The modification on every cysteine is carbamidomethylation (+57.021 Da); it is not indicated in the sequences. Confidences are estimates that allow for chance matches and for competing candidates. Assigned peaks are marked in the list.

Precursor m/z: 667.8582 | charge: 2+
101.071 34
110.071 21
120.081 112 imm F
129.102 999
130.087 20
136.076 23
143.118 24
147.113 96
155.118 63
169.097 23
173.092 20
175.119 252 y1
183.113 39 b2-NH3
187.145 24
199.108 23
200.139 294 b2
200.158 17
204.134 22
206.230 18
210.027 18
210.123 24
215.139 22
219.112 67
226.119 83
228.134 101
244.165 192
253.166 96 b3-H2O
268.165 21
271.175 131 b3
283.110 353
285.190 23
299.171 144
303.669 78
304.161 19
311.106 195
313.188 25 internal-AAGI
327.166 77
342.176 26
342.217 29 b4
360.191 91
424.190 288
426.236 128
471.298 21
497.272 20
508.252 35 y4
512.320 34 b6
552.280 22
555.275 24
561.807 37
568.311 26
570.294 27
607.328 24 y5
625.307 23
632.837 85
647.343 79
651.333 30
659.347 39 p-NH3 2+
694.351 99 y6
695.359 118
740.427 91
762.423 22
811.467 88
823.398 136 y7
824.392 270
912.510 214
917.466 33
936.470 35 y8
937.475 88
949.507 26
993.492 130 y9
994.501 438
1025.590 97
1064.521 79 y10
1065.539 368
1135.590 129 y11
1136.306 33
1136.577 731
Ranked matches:
#1 AKAAGIESVAFDR (high)
Elemental formula: C58H95N17O19; Calculated mass: 1333.6990 Da; Error: +2.1 ppm; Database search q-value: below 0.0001; Precursor neutral mass: 1333.702 Da

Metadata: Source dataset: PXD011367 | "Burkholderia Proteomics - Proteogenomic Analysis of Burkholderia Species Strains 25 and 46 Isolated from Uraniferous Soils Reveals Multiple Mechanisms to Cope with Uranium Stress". organism=Burkholderia sp. H5.7(2011). Conditions of this sample: strain: SRS-46; genome: SAMN08567954; material: cells; treatment: uranyl nitrate; dose: 1000 µM uranium; time: 1 day; medium: 4 M medium with 0.04% yeast extract. Peptides were generated by digestion with trypsin. MS/MS acquired on Q Exactive.